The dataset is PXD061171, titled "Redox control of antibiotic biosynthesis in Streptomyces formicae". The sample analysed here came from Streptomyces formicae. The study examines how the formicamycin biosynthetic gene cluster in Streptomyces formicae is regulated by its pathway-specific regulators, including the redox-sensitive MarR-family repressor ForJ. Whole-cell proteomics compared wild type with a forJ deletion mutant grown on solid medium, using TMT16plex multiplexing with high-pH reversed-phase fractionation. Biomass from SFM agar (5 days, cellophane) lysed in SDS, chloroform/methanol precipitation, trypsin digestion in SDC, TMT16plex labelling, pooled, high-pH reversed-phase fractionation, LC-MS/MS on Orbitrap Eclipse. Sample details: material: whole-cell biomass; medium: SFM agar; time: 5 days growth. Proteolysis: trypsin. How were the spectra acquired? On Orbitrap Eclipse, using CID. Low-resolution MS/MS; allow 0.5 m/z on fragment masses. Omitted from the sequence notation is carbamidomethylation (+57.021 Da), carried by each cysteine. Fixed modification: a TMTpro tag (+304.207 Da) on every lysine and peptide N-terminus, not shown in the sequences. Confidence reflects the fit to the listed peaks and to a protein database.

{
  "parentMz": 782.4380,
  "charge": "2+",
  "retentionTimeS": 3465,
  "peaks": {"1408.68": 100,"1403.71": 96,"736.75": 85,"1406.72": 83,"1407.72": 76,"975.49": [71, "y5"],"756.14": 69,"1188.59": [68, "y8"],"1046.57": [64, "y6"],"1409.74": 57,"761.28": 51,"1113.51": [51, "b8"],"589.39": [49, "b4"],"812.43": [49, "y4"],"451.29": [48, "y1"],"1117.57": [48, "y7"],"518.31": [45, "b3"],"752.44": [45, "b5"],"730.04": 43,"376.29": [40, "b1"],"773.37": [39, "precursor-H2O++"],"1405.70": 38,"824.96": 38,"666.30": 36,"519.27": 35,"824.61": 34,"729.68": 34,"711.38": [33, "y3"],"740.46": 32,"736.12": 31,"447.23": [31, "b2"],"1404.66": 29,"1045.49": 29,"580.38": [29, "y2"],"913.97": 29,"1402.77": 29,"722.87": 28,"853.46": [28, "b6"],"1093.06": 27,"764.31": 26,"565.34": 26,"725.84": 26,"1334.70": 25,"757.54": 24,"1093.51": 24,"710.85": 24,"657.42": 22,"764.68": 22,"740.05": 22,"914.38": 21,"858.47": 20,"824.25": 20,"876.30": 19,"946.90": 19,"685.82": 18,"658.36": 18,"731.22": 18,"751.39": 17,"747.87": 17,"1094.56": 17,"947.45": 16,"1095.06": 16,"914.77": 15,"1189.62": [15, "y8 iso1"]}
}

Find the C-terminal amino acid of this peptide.
K = lysine.

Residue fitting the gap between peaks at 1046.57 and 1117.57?
Peak-to-peak difference 71.00; matches alanine (A), residue mass 71.04.

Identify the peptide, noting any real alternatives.
AAAAYTMEK, 99%

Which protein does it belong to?
L-glutamate gamma-semialdehyde dehydrogenase (KY5_5680, A0A291QGL3), residues 468 to 476.